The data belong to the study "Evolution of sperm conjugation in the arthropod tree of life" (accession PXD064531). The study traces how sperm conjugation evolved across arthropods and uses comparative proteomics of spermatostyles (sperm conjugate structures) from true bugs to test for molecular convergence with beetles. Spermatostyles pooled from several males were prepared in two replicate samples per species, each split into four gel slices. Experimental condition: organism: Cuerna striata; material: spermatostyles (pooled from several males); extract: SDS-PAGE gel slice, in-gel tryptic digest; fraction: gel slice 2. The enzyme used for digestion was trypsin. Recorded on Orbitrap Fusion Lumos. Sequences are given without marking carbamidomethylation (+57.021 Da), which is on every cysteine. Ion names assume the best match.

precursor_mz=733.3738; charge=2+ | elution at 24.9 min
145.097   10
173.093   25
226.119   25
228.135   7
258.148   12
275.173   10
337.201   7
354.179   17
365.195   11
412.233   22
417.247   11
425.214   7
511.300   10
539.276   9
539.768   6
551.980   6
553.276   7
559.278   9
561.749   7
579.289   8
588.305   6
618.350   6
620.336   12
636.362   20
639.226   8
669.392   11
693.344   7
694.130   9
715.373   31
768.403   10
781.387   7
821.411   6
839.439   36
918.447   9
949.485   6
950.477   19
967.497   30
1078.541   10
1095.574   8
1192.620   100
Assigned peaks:
275.173 y2 +QK
412.233 y3 +H
511.300 y4 +V
768.403 y6 +QE
839.439 y7 +A
967.497 y8 +Q
1192.620 y10 +PQ
173.093 b2 +TA
258.148 y2-NH3
949.485 y8-H2O
950.477 y8-NH3
1078.541 y9-NH3
539.276 y9-H2O++
539.768 y9-NH3++
145.097 a2
226.119 int. PQ
354.179 int. PQQ
365.195 int. VHQ
425.214 int. PQQA
553.276 int. PQQAQ
Matches:
1. TATPQQAQEVHQK, probability 99%
Modifications: none
Chemical formula: C61H100N20O22
Calculated monoisotopic mass: 1464.7321 Da
Intensity explained: 66%
Bond coverage: 8 of 12
Observed mass: 1464.733 Da
Residues the ladder does not order: T1-A2, P4-Q5, Q8-E9, Q12-K13